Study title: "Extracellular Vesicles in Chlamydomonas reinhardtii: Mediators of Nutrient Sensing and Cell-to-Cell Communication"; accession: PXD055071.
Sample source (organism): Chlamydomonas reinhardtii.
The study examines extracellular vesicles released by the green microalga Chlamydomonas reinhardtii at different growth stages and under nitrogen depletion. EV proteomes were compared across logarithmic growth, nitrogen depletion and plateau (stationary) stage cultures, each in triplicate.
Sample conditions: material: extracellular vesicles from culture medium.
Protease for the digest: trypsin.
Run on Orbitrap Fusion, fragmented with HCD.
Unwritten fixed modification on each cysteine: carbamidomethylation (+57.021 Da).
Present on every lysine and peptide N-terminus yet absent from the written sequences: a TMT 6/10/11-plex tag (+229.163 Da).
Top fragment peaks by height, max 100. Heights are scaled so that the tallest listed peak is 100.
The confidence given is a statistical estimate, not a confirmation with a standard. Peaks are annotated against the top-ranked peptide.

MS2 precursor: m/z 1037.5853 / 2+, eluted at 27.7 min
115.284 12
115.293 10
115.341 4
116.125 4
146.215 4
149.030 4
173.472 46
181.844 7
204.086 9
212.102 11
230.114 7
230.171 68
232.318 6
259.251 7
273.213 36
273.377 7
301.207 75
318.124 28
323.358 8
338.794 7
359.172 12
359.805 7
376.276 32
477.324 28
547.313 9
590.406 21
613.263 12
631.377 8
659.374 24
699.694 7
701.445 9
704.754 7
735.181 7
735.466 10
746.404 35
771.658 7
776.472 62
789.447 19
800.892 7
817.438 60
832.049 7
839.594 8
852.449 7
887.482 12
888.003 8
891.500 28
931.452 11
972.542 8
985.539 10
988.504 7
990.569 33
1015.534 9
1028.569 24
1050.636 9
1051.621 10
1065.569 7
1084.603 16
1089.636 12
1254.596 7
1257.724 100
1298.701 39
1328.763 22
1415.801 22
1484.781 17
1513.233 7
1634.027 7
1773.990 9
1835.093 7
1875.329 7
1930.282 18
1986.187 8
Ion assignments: 376.276 y1; 477.324 y2; 590.406 y3; 776.472 y5; 891.500 y6; 990.569 y7; 1089.636 y8; 1257.724 y10; 1328.763 y11; 1415.801 y12; 887.482 y15^2+; 301.207 b1; 659.374 b4; 746.404 b5; 817.438 b6; 985.539 b8; 1084.603 b9; 1298.701 b11; 1484.781 b13; 701.445 y4-H2O; 273.213 a1; 631.377 a4; 789.447 a6; 1028.569 prec-H2O^2+; 212.102 int(PN); 359.172 int(PNF); 230.171 tag ion
ID: APNFSAPAVVDGEITK
Confidence in the match: confident
Alternative assignments: -
Formula: C88[13C]8H154N20[15N]2O28
Precursor error: +2.3 ppm
Explained intensity: 67%
Backbone bonds with an ion: 11 of 15
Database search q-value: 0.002
Taxon: Chlamydomonas reinhardtii
Residues the ladder does not order: P2-F4, P7-A8, G12-E13